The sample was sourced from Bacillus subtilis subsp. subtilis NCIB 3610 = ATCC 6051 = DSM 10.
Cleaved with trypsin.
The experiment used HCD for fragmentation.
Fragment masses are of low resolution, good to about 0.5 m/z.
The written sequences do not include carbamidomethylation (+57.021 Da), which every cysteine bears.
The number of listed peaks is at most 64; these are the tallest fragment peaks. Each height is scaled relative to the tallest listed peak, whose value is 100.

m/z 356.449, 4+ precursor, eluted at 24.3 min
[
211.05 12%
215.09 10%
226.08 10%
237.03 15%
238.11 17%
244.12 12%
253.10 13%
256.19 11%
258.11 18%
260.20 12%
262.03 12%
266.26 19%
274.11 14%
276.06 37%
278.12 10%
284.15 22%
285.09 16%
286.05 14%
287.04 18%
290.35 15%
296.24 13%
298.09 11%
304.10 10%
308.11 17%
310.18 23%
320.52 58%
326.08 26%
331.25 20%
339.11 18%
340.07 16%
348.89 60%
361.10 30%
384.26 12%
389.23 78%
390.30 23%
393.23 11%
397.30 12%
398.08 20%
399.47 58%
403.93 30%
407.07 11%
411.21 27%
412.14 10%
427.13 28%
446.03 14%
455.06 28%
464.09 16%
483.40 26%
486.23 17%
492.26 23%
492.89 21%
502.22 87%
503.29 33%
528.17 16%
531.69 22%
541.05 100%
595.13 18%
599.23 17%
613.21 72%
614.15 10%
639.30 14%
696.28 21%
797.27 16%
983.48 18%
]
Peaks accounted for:
276.06: y2
389.23: y3
502.22: y4
639.30: y5
320.52: y5++
696.28: y6
348.89: y6++
797.27: y7
399.47: y7++
983.48: y9
492.26: y9++
541.05: y10++
215.09: b2
258.11: y2-H2O
326.08: b3-NH3
390.30: y3 isotope
503.29: y4 isotope
Potential peptides: {"DVKPGETGHLLTR": "high, 99%"}
Theoretical neutral mass: 1421.7627 Da
Intensity explained: 45%
Cleavages seen: 9 of 12
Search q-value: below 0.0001
Protein: 2,3-dihydroxybenzoate-AMP ligase (dhbE, P40871)
Organism: Bacillus subtilis
Measured neutral mass: 1421.767 Da
Order not fixed by the main ion series: D1-V2, G5-E6, T12-R13